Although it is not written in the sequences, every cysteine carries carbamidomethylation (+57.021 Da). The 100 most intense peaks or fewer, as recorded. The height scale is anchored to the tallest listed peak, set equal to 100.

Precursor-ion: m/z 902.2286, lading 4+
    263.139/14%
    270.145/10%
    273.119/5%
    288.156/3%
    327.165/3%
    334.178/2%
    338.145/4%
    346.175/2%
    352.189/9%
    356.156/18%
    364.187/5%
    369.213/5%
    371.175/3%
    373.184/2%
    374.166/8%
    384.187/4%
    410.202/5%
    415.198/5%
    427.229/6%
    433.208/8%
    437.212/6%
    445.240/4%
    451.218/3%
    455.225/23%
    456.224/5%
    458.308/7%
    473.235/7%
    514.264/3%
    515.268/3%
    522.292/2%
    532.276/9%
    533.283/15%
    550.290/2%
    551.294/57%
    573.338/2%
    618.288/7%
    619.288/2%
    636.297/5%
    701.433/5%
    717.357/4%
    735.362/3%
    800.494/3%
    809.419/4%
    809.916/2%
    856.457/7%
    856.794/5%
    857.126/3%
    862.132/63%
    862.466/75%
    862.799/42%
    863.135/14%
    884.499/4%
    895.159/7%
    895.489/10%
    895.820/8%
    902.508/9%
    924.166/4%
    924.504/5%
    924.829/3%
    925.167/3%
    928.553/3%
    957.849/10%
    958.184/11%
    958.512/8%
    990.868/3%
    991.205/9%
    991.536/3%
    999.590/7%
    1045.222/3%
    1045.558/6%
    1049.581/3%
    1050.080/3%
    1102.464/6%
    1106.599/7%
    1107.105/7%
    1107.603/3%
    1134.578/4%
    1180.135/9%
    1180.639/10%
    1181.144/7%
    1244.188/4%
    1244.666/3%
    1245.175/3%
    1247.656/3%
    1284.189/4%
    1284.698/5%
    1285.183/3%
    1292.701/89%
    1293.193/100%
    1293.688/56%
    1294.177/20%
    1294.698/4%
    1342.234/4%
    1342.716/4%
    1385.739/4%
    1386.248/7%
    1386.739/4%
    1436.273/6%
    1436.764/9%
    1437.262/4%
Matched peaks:
458.31 → y4
573.34 → y5
701.43 → y6
800.49 → y7
928.55 → y8
999.59 → y9
1049.58 → y19²⁺
1106.60 → y20²⁺
1180.14 → y21²⁺
1244.19 → y22²⁺
1292.70 → y23²⁺
862.13 → y23³⁺
1342.23 → y24²⁺
895.16 → y24³⁺
1385.74 → y25²⁺
924.17 → y25³⁺
1436.27 → y26²⁺
957.85 → y26³⁺
990.87 → y27³⁺
1045.22 → y28³⁺
273.12 → b4
374.17 → b5
473.24 → b6
636.30 → b7
735.36 → b8
1284.19 → y23-NH3²⁺
356.16 → b5-H2O
455.23 → b6-H2O
618.29 → b7-H2O
717.36 → b8-H2O
445.24 → a6
263.14 → int. VY
270.15 → int. VTS-H2O
288.16 → int. VTS
346.18 → int. TVY-H2O
364.19 → int. TVY
373.18 → int. PQF
451.22 → int. YVTS
456.22 → b6-H2O iso1
619.29 → b7-H2O iso1
862.47 → y23³⁺ iso1
862.80 → y23³⁺ iso2
863.14 → y23³⁺ iso3
895.49 → y24³⁺ iso1
895.82 → y24³⁺ iso2
924.50 → y25³⁺ iso1
958.18 → y26³⁺ iso1
958.51 → y26³⁺ iso2
991.21 → y27³⁺ iso1
991.54 → y27³⁺ iso2
1045.56 → y28³⁺ iso1
1050.08 → y19²⁺ iso1
1107.11 → y20²⁺ iso1
1107.60 → y20²⁺ iso2
1180.64 → y21²⁺ iso1
1181.14 → y21²⁺ iso2
1284.70 → y23-NH3²⁺ iso1
1293.19 → y23²⁺ iso1
1293.69 → y23²⁺ iso2
1386.25 → y25²⁺ iso1
1386.74 → y25²⁺ iso2
1436.76 → y26²⁺ iso1
1437.26 → y26²⁺ iso2
Proposed sequence: SGGATVYVTSVPQFNTTEQRGEALLAQVKDIVAR
Est. probability: 0.99
Error: +0.1 ppm
From protein: Lactonizing lipase (MXAN_5522, Q1D108)
Taxon: Myxococcus xanthus
Order not shown by the fragments: S1-A4, T16-L25, I31-R34

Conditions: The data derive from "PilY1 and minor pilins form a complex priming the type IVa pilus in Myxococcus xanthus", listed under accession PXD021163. Sample origin: Myxococcus xanthus DK 1622. Proteolytic enzyme: trypsin. Data acquired on Q Exactive.